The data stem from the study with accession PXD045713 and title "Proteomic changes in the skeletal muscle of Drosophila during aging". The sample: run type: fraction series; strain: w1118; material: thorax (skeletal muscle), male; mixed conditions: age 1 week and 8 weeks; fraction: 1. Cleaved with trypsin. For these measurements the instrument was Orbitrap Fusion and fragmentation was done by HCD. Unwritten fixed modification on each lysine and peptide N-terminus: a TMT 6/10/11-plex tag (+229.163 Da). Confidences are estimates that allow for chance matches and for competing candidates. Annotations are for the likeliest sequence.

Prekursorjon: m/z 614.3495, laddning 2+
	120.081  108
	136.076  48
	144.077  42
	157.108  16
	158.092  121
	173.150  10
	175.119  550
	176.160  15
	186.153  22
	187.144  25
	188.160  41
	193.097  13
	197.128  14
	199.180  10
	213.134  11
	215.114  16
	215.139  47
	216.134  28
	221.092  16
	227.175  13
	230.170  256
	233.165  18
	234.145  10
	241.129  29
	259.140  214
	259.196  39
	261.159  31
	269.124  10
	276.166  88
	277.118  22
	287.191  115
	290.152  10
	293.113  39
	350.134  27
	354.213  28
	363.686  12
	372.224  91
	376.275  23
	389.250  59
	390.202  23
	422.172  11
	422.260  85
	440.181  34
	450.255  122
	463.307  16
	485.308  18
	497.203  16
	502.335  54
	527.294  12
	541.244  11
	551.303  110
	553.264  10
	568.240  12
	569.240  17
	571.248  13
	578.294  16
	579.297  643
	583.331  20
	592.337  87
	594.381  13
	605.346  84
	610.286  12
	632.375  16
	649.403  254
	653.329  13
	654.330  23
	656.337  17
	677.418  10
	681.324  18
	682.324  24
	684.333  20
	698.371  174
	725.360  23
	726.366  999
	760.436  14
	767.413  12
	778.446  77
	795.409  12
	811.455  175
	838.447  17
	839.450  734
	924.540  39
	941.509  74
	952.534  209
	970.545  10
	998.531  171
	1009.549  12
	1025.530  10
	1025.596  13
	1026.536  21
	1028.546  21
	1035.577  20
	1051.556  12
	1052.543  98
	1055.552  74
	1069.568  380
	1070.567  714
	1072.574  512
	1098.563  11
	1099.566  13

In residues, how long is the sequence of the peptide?
Residue count: 8.

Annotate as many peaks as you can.
175.119 y1 +R, 276.166 y2 +T, 389.250 y3 +L, 502.335 y4 +L, 649.403 y5 +F, 778.446 y6 +E, 941.509 y7 +Y, 287.191 b1 +G, 450.255 b2 +Y, 579.297 b3 +E, 726.366 b4 +F, 839.450 b5 +L, 952.534 b6 +L, 157.108 y1-H2O, 158.092 y1-NH3, 259.140 y2-NH3, 372.224 y3-NH3, 485.308 y4-NH3, 632.375 y5-NH3, 760.436 y6-H2O, 1035.577 b7-H2O, 259.196 a1, 422.260 a2, 551.303 a3, 698.371 a4, 811.455 a5, 924.540 a6, 605.346 parent-H2O++, 187.144 int LT-CO, 197.128 int LT-H2O, 199.180 int LL-CO, 215.139 int LT, 227.175 int LL, 233.165 int FL-CO, 261.159 int FL, 277.118 int EF, 293.113 int YE, 390.202 int EFL, 422.172 int YEF-H2O, 440.181 int YEF, 553.264 int YEFL, 120.081 immonium F, 136.076 immonium Y, 230.170 cleaved tag

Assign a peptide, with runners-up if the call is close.
GYEFLLTR
Confidence: confident, 99%

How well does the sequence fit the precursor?
From the calculated m/z, 614.3504, an error of -1.4 ppm follows.

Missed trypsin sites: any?
None.

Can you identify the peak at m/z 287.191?
Assignment for m/z 287.191: b1, i.e. the first residue (G), charge 1+.

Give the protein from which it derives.
TEP1-F (Tep4, M9PDR0), residues 1095 to 1102 (not unique: other genes encoding it, 1).